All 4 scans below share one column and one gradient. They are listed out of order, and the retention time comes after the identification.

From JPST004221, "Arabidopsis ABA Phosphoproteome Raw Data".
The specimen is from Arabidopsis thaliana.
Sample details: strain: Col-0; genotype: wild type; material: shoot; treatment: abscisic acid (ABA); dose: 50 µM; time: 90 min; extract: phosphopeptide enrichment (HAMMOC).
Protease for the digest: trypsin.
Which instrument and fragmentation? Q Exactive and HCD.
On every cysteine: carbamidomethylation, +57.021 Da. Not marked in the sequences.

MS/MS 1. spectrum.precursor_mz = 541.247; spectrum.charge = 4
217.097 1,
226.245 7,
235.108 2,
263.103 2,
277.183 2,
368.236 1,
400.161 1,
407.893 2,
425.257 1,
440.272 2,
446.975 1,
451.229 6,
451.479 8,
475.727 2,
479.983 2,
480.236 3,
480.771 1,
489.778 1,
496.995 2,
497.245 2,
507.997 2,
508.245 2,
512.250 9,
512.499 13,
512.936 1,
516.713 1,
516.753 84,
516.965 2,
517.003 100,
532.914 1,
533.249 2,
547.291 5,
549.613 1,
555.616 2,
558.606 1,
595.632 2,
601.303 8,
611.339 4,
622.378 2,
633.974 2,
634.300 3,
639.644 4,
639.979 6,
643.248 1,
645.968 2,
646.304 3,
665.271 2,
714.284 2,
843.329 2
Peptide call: FDHENAEKDENLS[Phospho]LHRK (confidence 0.99)
Peak labels:
217.097 1 ?,
226.245 7 ?,
235.108 2 a2,
263.103 2 b2,
277.183 2 y4++,
368.236 1 y6-H3PO4++,
400.161 1 b3,
407.893 2 ?,
425.257 1 y7-H3PO4++,
440.272 2 y3,
446.975 1 ?,
451.229 6 ?,
451.479 8 ?,
475.727 2 y15++++,
479.983 2 ?,
480.236 3 ?,
480.771 1 ?,
489.778 1 y8-H3PO4++,
496.995 2 ?,
497.245 2 ?,
507.997 2 ?,
508.245 2 ?,
512.250 9 ?,
512.499 13 ?,
512.936 1 ?,
516.713 1 ?,
516.753 84 precursor-H3PO4++++,
516.965 2 ?,
517.003 100 precursor-H3PO4++++ isotope,
532.914 1 ?,
533.249 2 ?,
547.291 5 y9-H3PO4++,
549.613 1 ?,
555.616 2 ?,
558.606 1 ?,
595.632 2 ?,
601.303 8 ?,
611.339 4 y10-H3PO4++,
622.378 2 y5-H3PO4,
633.974 2 ?,
634.300 3 ?,
639.644 4 ?,
639.979 6 ?,
643.248 1 b5,
645.968 2 ?,
646.304 3 ?,
665.271 2 b11++,
714.284 2 b6,
843.329 2 b7
Retention time: 28.7 min

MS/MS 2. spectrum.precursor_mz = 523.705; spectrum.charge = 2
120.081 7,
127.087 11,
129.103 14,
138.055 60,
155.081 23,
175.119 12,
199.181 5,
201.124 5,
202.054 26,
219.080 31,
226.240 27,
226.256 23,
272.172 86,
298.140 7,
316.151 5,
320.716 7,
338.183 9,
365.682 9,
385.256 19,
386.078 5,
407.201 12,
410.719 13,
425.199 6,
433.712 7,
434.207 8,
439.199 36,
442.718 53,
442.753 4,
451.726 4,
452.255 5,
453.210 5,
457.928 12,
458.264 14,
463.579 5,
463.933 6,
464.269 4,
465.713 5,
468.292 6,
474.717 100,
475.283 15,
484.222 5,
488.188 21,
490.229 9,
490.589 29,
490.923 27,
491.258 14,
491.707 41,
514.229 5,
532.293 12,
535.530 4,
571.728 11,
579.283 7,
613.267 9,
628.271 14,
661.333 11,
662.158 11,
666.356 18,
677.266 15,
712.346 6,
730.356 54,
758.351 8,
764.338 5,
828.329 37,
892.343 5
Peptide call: AM[Oxidation]S[Phospho]EM[Oxidation]IPR (confidence 0.99)
Peak labels:
120.081 7 ?,
127.087 11 ?,
129.103 14 ?,
138.055 60 ?,
155.081 23 b2-CH4SO,
175.119 12 y1,
199.181 5 ?,
201.124 5 ?,
202.054 26 ?,
219.080 31 b2,
226.240 27 ?,
226.256 23 ?,
272.172 86 y2,
298.140 7 ?,
316.151 5 ?,
320.716 7 ?,
338.183 9 ?,
365.682 9 y6-H3PO4++,
385.256 19 y3,
386.078 5 b3,
407.201 12 ?,
410.719 13 ?,
425.199 6 ?,
433.712 7 ?,
434.207 8 ?,
439.199 36 y7-H3PO4++,
442.718 53 ?,
442.753 4 ?,
451.726 4 ?,
452.255 5 ?,
453.210 5 ?,
457.928 12 ?,
458.264 14 ?,
463.579 5 ?,
463.933 6 ?,
464.269 4 ?,
465.713 5 ?,
468.292 6 y4-CH4SO,
474.717 100 precursor-H3PO4++,
475.283 15 ?,
484.222 5 ?,
488.188 21 y7++,
490.229 9 ?,
490.589 29 ?,
490.923 27 ?,
491.258 14 ?,
491.707 41 precursor-CH4SO++,
514.229 5 ?,
532.293 12 y4,
535.530 4 ?,
571.728 11 ?,
579.283 7 ?,
613.267 9 ?,
628.271 14 ?,
661.333 11 y5,
662.158 11 b5,
666.356 18 ?,
677.266 15 b6-H3PO4,
712.346 6 ?,
730.356 54 y6-H3PO4,
758.351 8 ?,
764.338 5 y6-CH4SO,
828.329 37 y6,
892.343 5 ?
Retention time: 28.7 min

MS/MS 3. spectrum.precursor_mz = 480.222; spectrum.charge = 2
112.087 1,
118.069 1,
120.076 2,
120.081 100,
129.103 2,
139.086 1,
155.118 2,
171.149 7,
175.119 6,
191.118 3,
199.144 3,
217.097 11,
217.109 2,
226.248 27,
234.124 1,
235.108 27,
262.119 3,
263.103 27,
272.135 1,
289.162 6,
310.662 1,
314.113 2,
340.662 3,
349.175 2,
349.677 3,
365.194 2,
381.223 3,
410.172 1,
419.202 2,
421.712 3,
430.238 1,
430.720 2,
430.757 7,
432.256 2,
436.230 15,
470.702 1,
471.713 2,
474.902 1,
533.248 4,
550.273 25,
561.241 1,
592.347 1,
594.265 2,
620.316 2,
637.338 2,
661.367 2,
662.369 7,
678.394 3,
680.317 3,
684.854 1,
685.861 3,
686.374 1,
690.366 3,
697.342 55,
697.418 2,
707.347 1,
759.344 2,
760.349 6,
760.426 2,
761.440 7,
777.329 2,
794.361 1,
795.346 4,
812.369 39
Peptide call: FDFNFNR (confidence 0.99)
Peak labels:
112.087 1 Imm-R-NH3,
118.069 1 ?,
120.076 2 ?,
120.081 100 Imm-F,
129.103 2 ?,
139.086 1 ?,
155.118 2 ?,
171.149 7 ?,
175.119 6 y1,
191.118 3 ?,
199.144 3 ?,
217.097 11 ?,
217.109 2 ?,
226.248 27 ?,
234.124 1 internal FN-CO,
235.108 27 a2,
262.119 3 internal FN,
263.103 27 b2,
272.135 1 y2-NH3,
289.162 6 y2,
310.662 1 ?,
314.113 2 ?,
340.662 3 y5-NH3++,
349.175 2 y5++,
349.677 3 ?,
365.194 2 ?,
381.223 3 ?,
410.172 1 b3,
419.202 2 y3-NH3,
421.712 3 ?,
430.238 1 ?,
430.720 2 ?,
430.757 7 ?,
432.256 2 ?,
436.230 15 y3,
470.702 1 ?,
471.713 2 precursor-NH3++,
474.902 1 ?,
533.248 4 y4-NH3,
550.273 25 y4,
561.241 1 ?,
592.347 1 ?,
594.265 2 ?,
620.316 2 ?,
637.338 2 ?,
661.367 2 ?,
662.369 7 ?,
678.394 3 ?,
680.317 3 y5-NH3,
684.854 1 ?,
685.861 3 ?,
686.374 1 ?,
690.366 3 ?,
697.342 55 y5,
697.418 2 ?,
707.347 1 ?,
759.344 2 ?,
760.349 6 ?,
760.426 2 ?,
761.440 7 ?,
777.329 2 ?,
794.361 1 y6-H2O,
795.346 4 y6-NH3,
812.369 39 y6
Retention time: 70.2 min

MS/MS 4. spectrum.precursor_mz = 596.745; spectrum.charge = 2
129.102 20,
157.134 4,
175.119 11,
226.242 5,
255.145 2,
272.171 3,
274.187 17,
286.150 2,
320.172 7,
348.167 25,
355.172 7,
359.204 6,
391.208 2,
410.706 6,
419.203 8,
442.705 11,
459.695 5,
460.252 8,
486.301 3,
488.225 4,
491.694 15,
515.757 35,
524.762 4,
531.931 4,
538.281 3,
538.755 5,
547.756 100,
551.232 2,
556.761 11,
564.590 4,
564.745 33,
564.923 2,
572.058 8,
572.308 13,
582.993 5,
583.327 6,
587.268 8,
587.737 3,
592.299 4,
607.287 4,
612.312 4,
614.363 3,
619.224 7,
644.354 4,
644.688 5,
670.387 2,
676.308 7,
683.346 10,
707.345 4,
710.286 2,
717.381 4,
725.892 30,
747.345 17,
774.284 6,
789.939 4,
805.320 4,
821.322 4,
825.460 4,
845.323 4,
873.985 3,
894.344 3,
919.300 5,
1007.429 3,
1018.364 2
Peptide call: [Gln->pyro-Glu]-QVHAS[Phospho]M[Oxidation]GEVR (confidence 0.99)
Peak labels:
129.102 20 ?,
157.134 4 ?,
175.119 11 y1,
226.242 5 ?,
255.145 2 ?,
272.171 3 ?,
274.187 17 y2,
286.150 2 ?,
320.172 7 a3,
348.167 25 b3,
355.172 7 ?,
359.204 6 ?,
391.208 2 a4,
410.706 6 ?,
419.203 8 b4,
442.705 11 y8-H3PO4++,
459.695 5 y8-CH4SO++,
460.252 8 y4,
486.301 3 ?,
488.225 4 b5-H3PO4,
491.694 15 y8++,
515.757 35 ?,
524.762 4 ?,
531.931 4 ?,
538.281 3 ?,
538.755 5 ?,
547.756 100 precursor-H3PO4++,
551.232 2 ?,
556.761 11 ?,
564.590 4 ?,
564.745 33 precursor-CH4SO++,
564.923 2 ?,
572.058 8 ?,
572.308 13 ?,
582.993 5 ?,
583.327 6 ?,
587.268 8 ?,
587.737 3 precursor-H2O++,
592.299 4 ?,
607.287 4 y5,
612.312 4 ?,
614.363 3 ?,
619.224 7 ?,
644.354 4 ?,
644.688 5 ?,
670.387 2 ?,
676.308 7 y6-H3PO4,
683.346 10 ?,
707.345 4 ?,
710.286 2 y6-CH4SO,
717.381 4 ?,
725.892 30 ?,
747.345 17 y7-H3PO4,
774.284 6 y6,
789.939 4 ?,
805.320 4 ?,
821.322 4 b8-H3PO4,
825.460 4 ?,
845.323 4 y7,
873.985 3 ?,
894.344 3 ?,
919.300 5 b8,
1007.429 3 ?,
1018.364 2 b9
Retention time: 30.5 min